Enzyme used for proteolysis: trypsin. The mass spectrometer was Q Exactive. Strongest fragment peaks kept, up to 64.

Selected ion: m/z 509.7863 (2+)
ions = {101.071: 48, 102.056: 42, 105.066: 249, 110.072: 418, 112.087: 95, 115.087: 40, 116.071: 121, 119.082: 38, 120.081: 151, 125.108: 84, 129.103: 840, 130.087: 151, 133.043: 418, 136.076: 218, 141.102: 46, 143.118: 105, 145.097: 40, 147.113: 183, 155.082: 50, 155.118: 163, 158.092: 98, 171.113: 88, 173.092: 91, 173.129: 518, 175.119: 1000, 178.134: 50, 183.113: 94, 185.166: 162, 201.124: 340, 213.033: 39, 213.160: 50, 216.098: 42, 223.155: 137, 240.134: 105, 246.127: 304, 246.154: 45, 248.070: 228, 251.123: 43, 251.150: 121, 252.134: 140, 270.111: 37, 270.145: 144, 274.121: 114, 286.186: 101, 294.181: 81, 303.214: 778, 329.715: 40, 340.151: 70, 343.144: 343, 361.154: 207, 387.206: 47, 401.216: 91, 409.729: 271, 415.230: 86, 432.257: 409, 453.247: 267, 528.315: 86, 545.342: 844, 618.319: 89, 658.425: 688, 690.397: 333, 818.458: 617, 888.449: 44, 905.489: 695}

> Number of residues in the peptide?
Residues: 8.

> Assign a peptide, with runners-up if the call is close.
- LSC[Carbamidomethyl]LLEKR - very strong

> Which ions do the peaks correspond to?
imm E: 102.056
imm R-NH3: 112.087
imm C(cam): 133.043
y1-NH3: 158.092
a2: 173.129
y1: 175.119
b2-H2O: 183.113
b2: 201.124
internal-C[Carbamidomethyl]L-CO: 246.127
internal-SC[Carbamidomethyl]: 248.070
internal-C[Carbamidomethyl]L: 274.121
y2-NH3: 286.186
y2: 303.214
y5 2+: 329.715
b3-H2O: 343.144
b3: 361.154
internal-C[Carbamidomethyl]LL: 387.206
y6-NH3 2+: 401.216
y6 2+: 409.729
y3-NH3: 415.230
y3: 432.257
y7 2+: 453.247
y4-NH3: 528.315
y4: 545.342
y5: 658.425
y6: 818.458
y7: 905.489

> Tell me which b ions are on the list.
b2 and b3.

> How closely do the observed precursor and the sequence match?
The computed m/z is 509.7893; the error is therefore -5.9 ppm.

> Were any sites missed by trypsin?
The sequence shows 1: after K7.